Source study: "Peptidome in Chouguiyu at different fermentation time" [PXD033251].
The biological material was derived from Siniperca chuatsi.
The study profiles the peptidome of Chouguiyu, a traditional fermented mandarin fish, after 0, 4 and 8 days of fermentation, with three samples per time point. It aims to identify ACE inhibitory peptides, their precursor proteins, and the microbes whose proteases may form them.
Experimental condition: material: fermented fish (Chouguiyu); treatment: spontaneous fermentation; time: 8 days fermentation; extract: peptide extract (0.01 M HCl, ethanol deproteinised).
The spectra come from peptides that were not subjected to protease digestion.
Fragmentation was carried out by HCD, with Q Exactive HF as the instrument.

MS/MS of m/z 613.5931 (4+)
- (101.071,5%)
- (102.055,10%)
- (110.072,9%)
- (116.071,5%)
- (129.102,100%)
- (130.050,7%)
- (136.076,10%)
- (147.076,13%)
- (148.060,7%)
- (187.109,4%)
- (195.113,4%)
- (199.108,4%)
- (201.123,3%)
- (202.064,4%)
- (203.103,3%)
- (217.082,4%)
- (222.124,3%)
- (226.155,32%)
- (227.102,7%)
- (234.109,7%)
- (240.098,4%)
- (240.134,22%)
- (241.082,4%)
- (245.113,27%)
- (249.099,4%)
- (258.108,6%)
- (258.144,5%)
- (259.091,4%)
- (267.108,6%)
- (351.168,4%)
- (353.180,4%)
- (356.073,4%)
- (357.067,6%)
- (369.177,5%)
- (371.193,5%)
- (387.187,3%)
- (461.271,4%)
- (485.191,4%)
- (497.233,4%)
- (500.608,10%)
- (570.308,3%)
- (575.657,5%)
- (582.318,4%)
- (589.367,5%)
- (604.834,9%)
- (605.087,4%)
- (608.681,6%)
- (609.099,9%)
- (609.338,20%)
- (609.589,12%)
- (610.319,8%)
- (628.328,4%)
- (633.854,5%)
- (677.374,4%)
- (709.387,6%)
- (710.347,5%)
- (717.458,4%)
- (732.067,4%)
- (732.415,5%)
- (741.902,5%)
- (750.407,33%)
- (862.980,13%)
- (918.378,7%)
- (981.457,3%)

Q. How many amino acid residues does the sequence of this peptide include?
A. It has 21 residues.

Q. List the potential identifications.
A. EKEQIVPKPEEEVAQKKKVSQ (near certain)

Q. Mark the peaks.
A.
101.07 → Imm-Q
102.06 → a1
130.05 → y1-NH3
147.08 → y1
217.08 → y2-NH3
234.11 → y2
240.13 → b2-H2O
258.14 → b2
353.18 → internal-EQI-H2O
369.18 → b3-H2O
371.19 → internal-EQI
387.19 → b3
461.27 → y4
485.19 → internal-PEEE
497.23 → b4-H2O
500.61 → y13+++
575.66 → y15+++
589.37 → y5
608.68 → y16+++
609.34 → precursor-NH3++++
609.59 → precursor-NH3++++ M+1
610.32 → b5-H2O
628.33 → b5
709.39 → b6-H2O
710.35 → b12-NH3++
717.46 → y6
732.07 → y19+++
741.90 → y13-NH3++
750.41 → y13++
862.98 → y15++